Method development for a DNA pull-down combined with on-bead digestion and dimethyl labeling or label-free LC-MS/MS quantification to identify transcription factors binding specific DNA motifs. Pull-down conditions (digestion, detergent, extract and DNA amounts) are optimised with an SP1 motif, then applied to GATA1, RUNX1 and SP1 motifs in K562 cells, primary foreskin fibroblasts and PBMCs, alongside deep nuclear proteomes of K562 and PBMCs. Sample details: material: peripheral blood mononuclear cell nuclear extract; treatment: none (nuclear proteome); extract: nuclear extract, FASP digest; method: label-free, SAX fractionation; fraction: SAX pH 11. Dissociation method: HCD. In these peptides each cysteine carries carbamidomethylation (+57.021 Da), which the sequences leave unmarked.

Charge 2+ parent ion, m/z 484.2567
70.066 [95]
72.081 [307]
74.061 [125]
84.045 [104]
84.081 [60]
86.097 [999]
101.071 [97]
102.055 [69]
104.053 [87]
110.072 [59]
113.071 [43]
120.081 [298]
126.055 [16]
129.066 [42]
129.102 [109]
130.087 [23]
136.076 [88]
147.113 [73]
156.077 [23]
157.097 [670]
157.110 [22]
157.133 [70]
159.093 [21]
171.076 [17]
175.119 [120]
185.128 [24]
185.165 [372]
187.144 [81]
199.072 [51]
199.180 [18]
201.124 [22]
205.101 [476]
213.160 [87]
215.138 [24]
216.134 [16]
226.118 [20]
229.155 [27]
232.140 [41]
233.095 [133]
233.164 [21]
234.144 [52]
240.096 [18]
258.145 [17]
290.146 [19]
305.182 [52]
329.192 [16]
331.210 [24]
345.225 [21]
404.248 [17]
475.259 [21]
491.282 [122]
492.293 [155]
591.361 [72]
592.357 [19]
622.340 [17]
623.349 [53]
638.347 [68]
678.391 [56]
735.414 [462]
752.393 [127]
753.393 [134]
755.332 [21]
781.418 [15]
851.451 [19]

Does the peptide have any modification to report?
Nope.

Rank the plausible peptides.
- TMGSVFIGR, firm, 99%

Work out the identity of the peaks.
72.081 -> imm(V), 74.061 -> a1, 86.097 -> imm(L/I), 104.053 -> imm(M), 120.081 -> imm(F), 157.110 -> y1-H2O, 175.119 -> y1, 205.101 -> a2, 232.140 -> y2, 233.095 -> b2, 345.225 -> y3, 492.293 -> y4, 591.361 -> y5, 678.391 -> y6, 735.414 -> y7

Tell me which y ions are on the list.
y1, y2, y3, y4, y5, y6 and y7.

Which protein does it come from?
Caspase-1 (CASP1, P29466), residues 344 to 352.

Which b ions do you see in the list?
b2.

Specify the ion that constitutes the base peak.
The m/z 86.097 peak is imm(L/I), meaning the immonium ion of leucine or isoleucine.